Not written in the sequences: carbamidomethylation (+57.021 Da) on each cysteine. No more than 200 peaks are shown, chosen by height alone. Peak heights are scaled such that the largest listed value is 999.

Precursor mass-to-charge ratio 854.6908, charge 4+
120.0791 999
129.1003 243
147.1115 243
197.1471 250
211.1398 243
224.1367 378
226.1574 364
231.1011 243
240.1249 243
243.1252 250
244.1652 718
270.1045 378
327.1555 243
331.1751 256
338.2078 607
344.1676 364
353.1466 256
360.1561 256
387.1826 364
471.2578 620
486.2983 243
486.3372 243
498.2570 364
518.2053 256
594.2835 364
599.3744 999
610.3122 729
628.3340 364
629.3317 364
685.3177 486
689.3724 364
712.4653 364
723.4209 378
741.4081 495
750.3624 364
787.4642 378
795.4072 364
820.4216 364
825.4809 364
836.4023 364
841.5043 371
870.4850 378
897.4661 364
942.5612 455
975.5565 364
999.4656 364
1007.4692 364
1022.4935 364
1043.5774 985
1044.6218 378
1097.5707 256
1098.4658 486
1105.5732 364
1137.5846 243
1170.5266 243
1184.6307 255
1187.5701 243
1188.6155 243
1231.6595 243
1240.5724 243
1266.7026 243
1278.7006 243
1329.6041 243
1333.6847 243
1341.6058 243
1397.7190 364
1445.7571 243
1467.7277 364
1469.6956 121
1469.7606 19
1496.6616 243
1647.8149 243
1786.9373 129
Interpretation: QILASDLFSSAAFGGKDLMFSDATTELIELPK
How sure: highly likely
Molecular formula: C154H243N35O50S
Theoretical neutral mass: 3414.7269 Da
Explained intensity: 33%
Bond coverage: 9 of 31
Stretches of unproven order: Q1-D6, F8-T24, E29-L30
Peak identities: 147.1115: y1; 244.1652: y2; 486.2983: y4; 599.3744: y5; 712.4653: y6; 841.5043: y7; 942.5612: y8; 628.3340: b6; 741.4081: b7; 226.1574: y2-H2O; 1445.7571: y13-H2O; 1097.5707: y20-H2O²⁺; 224.1367: b2-H2O; 338.2078: b3-NH3; 610.3122: b6-H2O; 870.4850: b8-H2O; 1333.6847: b13-H2O; 120.0791: imm F

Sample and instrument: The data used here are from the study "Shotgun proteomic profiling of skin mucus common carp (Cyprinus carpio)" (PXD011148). The material is from Cyprinus carpio. The digesting enzyme was trypsin. Acquisition was done on TripleTOF 5600.